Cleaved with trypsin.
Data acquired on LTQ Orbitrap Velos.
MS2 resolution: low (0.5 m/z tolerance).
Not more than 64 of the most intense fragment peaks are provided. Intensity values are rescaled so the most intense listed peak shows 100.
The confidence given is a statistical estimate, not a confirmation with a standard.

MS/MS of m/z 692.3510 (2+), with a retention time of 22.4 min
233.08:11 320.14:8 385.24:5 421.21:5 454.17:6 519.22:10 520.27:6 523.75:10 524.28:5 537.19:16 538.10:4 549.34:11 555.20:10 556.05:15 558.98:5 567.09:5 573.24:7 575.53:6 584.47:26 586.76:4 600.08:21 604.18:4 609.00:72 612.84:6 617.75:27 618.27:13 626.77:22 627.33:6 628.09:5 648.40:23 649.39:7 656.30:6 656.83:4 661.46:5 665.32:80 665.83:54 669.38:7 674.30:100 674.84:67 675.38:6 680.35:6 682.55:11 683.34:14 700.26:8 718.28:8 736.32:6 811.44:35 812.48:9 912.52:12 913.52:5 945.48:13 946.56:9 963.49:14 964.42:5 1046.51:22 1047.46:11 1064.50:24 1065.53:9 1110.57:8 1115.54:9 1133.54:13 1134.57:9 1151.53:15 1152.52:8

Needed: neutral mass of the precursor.
By the relation M = (m/z − 1.00728) × 2, M is 1382.687 Da.

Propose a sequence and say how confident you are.
ESGPTTYKVTSTL [99%]

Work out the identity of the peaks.
- y2 +TL, 233.08
- y3 +S, 320.14
- y4 +T, 421.21
- y5 +V, 520.27
- y6 +K, 648.40
- y7 +Y, 811.44
- y8 +T, 912.52
- y10 +PT, 1110.57
- y10(2+), 556.05
- y11(2+) +G, 584.47
- b6, 573.24
- b7 +Y, 736.32
- b9 +KV, 963.49
- b10 +T, 1064.50
- b11 +S, 1151.53
- b12(2+) +T, 626.77
- b5-18, 454.17
- b6-18, 555.20
- b7-18, 718.28
- b9-18, 945.48
- b10-18, 1046.51
- b11-18, 1133.54
- p-18(2+), 683.34
- y6 M+1, 649.39
- y7 M+1, 812.48
- y8 M+1, 913.52
- b9-18 M+1, 946.56
- b9 M+1, 964.42
- b10 M+1, 1065.53
- b11 M+1, 1152.52

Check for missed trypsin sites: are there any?
Yes, 1; the enzyme did not cut after K8.

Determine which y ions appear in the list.
y2, y3, y4, y5, y6, y7, y8, y10 and y11.